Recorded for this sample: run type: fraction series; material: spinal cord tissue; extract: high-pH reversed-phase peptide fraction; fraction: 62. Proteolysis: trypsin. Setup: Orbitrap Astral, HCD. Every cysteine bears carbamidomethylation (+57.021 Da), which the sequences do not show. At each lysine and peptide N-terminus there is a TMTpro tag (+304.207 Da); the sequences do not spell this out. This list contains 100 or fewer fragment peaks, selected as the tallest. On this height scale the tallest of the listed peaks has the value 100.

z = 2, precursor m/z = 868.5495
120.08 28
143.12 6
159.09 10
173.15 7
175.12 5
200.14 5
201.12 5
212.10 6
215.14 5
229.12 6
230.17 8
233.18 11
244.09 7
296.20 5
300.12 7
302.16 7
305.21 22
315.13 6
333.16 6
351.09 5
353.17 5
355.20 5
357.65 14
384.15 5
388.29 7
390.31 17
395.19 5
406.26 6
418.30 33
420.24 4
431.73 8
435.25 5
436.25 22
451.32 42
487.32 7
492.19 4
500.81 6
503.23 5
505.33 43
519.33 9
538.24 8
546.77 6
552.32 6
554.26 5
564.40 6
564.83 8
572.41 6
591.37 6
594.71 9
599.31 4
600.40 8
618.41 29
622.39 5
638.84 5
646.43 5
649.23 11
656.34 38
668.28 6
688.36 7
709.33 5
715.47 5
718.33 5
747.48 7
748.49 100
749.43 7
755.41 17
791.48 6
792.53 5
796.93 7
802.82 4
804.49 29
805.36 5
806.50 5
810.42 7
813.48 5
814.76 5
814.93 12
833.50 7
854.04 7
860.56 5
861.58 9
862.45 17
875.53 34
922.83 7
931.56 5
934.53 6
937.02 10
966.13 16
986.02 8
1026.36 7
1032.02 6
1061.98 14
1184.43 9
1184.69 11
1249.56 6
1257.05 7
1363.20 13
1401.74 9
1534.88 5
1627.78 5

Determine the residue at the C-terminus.
K = lysine.

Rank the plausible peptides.
#1 LSIWAIPSLK	99%

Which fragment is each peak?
{"748.49": "y4", "505.33": "b2", "451.32": "y1", "875.53": "b5", "418.30": "b1", "804.49": "b4", "618.41": "b3", "305.21": "cleaved tag", "390.31": "a1", "159.09": "immonium W", "861.58": "y5", "600.40": "b3-H2O", "487.32": "b2-H2O", "564.40": "y2"}

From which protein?
NBAS subunit of NRZ tethering complex (NBAS, A2RRP1), residues 342 to 351.